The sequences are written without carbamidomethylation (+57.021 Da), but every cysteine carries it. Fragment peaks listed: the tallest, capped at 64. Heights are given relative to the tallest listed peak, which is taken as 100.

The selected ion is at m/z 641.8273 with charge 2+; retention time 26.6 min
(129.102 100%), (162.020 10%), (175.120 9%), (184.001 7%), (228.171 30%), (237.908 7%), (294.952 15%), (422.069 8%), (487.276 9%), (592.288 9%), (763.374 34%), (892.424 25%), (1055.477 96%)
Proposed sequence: KVICQYCRR
Match probability: 90%
Other possibilities: none found
Monoisotopic mass: 1281.6434 Da
Precursor mass error: -2.6 ppm
Intensity explained: 37%
Backbone bonds with an ion: 2 of 8
Protein: Zinc finger protein 292 (ZNF292, O60281)
Position in protein: 721-729
Protein's organism: Homo sapiens
Measured neutral mass: 1281.640 Da
Peak annotations:
(129.102 100%) [?], (162.020 10%) [?], (175.120 9%) [y1], (184.001 7%) [?], (228.171 30%) [b2], (237.908 7%) [?], (294.952 15%) [?], (422.069 8%) [?], (487.276 9%) [?], (592.288 9%) [?], (763.374 34%) [?], (892.424 25%) [?], (1055.477 96%) [y7]

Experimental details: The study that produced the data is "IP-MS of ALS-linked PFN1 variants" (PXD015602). The sample was obtained from Homo sapiens. Digestion of the proteins employed trypsin. The measurements used Q Exactive as the mass spectrometer and HCD for fragmentation.